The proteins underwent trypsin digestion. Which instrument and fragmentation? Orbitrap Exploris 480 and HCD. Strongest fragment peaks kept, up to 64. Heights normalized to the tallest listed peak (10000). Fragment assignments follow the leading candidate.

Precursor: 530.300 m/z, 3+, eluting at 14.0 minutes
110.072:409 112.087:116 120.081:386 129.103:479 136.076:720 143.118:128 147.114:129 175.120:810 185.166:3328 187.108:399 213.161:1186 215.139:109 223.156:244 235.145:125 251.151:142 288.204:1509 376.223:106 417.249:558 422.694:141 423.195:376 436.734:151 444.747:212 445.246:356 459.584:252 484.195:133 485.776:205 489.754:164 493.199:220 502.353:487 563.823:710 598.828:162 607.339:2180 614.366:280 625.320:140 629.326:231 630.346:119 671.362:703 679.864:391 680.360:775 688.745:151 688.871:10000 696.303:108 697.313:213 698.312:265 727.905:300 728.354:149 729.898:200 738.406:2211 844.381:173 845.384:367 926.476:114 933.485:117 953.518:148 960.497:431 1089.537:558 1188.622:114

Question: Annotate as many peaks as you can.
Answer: 688.871 = y12^2; 185.166 = a2; 738.406 = y13^2; 607.339 = y11^2; 288.204 = y2; 213.161 = b2; 175.120 = y1; 680.360 = y12-NH3^2; 136.076 = imm Y; 563.823 = y10^2; 417.249 = y3; 679.864 = y12-H2O^2; 445.246 = b4-H2O; 459.584 = y12^3; 629.326 = y5; 485.776 = y8^2; 729.898 = y13-NH3^2; 598.828 = y11-NH3^2; 953.518 = y8-NH3; 112.087 = imm R-NH3; 376.223 = b3

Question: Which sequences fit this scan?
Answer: IVYSGVGKRPDEIR 99%